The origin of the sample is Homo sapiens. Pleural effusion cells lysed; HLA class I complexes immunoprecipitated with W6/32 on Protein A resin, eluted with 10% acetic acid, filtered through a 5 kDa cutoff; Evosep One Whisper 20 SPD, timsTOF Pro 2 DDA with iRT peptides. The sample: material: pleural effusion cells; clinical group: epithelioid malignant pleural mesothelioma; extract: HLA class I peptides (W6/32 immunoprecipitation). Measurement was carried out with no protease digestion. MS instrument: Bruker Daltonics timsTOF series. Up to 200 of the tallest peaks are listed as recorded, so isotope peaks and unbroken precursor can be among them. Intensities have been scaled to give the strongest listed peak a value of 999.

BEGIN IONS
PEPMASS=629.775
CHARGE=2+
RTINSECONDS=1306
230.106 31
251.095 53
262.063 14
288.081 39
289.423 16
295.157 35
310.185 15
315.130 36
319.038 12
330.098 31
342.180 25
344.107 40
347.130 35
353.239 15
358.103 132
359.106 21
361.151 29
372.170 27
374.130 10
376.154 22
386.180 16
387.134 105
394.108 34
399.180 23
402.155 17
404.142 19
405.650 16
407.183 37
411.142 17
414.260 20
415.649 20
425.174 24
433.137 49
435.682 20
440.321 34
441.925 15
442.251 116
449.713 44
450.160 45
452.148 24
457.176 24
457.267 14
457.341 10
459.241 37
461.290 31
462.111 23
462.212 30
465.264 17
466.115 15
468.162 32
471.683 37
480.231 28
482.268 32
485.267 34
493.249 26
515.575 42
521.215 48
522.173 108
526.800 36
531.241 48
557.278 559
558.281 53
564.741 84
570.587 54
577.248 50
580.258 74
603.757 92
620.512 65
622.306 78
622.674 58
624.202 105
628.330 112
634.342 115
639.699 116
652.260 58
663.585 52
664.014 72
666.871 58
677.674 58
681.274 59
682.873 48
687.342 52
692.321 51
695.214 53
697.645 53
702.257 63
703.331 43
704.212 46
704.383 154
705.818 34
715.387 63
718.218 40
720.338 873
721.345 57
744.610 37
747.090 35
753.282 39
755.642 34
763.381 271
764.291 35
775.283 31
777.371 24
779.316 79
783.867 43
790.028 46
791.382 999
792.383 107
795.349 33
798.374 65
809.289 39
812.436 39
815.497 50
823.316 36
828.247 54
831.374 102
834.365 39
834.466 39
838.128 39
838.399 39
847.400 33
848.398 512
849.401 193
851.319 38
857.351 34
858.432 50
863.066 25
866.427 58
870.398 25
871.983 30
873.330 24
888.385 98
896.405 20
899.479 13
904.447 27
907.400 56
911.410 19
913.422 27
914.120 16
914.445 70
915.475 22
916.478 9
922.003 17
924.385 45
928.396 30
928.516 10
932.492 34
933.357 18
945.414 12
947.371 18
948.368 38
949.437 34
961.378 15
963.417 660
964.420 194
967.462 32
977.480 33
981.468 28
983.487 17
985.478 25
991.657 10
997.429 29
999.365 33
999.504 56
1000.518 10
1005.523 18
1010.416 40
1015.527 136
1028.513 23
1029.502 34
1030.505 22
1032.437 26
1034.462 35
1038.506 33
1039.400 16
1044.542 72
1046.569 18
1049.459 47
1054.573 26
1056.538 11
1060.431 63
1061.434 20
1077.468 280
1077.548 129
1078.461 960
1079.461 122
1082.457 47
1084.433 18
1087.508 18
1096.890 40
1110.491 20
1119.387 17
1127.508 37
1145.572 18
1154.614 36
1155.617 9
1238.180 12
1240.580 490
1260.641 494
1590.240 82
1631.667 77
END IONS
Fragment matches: 411.14 (y_3 +DNY), 468.16 (y_4 +G), 702.26 (y_6 +YA), 442.25 (b_3 +RVW), 557.28 (b_4 +D), 720.34 (b_5 +Y), 791.38 (b_6 +A), 848.40 (b_7 +G), 963.42 (b_8 +D), 1077.47 (b_9 +N), 450.16 (y_4-18), 522.17 (y_5-17), 1084.43 (y_9-18), 831.37 (b_7-17), 945.41 (b_8-18), 1060.43 (b_9-17), 414.26 (a_3), 763.38 (a_6), 1049.46 (a_9), 558.28 (b_4+i), 721.35 (b_5+i), 792.38 (b_6+i), 849.40 (b_7+i), 964.42 (b_8+i), 1061.43 (b_9-17+i)
Peptide call: RVWDYAGDNY - almost certain, 99%
Modifications: none
Calculated mass: 1257.5415 Da
Explained intensity: 38%
Cleavages seen: 7 of 9
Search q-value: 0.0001
Protein match: BRCA1-associated protein (BRAP, Q7Z569)
Protein's organism: Homo sapiens
Residues whose order the peaks leave open: R1-W3